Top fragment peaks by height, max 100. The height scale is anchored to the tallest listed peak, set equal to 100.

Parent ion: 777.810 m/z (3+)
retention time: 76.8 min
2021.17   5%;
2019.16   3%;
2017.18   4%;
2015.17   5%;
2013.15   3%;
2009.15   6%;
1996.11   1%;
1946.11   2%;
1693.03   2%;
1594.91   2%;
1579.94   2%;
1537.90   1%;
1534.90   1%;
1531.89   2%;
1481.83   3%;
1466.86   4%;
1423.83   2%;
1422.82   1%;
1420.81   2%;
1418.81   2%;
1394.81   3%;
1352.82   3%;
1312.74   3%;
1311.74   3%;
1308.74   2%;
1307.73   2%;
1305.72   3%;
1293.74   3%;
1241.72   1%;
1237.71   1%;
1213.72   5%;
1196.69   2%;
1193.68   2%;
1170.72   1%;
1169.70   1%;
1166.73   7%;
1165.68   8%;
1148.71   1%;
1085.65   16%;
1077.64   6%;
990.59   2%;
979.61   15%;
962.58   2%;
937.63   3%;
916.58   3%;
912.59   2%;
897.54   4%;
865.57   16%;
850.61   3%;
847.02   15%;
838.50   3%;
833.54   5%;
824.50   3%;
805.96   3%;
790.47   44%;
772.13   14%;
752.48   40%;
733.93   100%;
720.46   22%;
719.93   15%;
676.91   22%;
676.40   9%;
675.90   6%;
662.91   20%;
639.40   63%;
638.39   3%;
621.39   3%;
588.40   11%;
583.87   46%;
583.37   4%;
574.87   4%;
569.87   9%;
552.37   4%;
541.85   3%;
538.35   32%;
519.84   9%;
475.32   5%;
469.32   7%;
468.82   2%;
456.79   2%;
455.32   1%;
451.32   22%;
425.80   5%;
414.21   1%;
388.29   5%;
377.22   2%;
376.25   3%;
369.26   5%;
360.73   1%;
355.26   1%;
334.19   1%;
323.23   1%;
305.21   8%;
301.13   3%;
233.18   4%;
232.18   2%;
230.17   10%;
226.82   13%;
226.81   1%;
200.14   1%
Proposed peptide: (tmtpro)-K(tmtpro)LSTQWNLLTSK(tmtpro)
Confidence: 99%
Formula: C88[13C]21H182N20[15N]6O28
Calculated mass: 2330.4144 Da
Backbone bonds with an ion: 11 of 11
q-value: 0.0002
Protein: Probable signale peptide (Bd2606, Q6MK10)
Protein positions: 131-142
Taxon: Bdellovibrio bacteriovorus
Stretches of unproven order: none
Fragment matches:
- y1, 451.32
- y2, 538.35
- y3, 639.40
- y4, 752.48
- y5, 865.57
- y6, 979.61
- y7, 1165.68
- y8, 1293.74
- y9, 1394.81
- y10, 1481.83
- y11, 1594.91
- b1^2, 369.26
- b2, 850.61
- b2^2, 425.80
- b3, 937.63
- b3^2, 469.32
- b4^2, 519.84
- b5^2, 583.87
- b6, 1352.82
- b6^2, 676.91
- b7, 1466.86
- b7^2, 733.93
- b8, 1579.94
- b8^2, 790.47
- b9, 1693.03
- b9^2, 847.02
- b10^2, 897.54
- y3-H2O, 621.39
- y6-NH3, 962.58
- b5-H2O^2, 574.87
- b9-NH3^2, 838.50
- precursor-NH3^3, 772.13
- int WN, 301.13
- int WNL, 414.21
- whole tag, 305.21
Further peaks fit a co-eluting peptide: (tmtpro)-AVIPVAGLGMHM(ox)LPATK(tmtpro) (3+), giving b2 475.32, y2 552.37, b3 588.40, y4 720.46, y5 833.54, b7 912.59, b10 1213.72

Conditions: The specimen is from Bdellovibrio bacteriovorus HD100. Sample details: strain: HD100 and K-12 MG1655; material: cell pellet; genotype: wild type; medium: Ca/HEPES buffer. Digestion: trypsin. Tandem mass spectra were obtained on Orbitrap Fusion Lumos.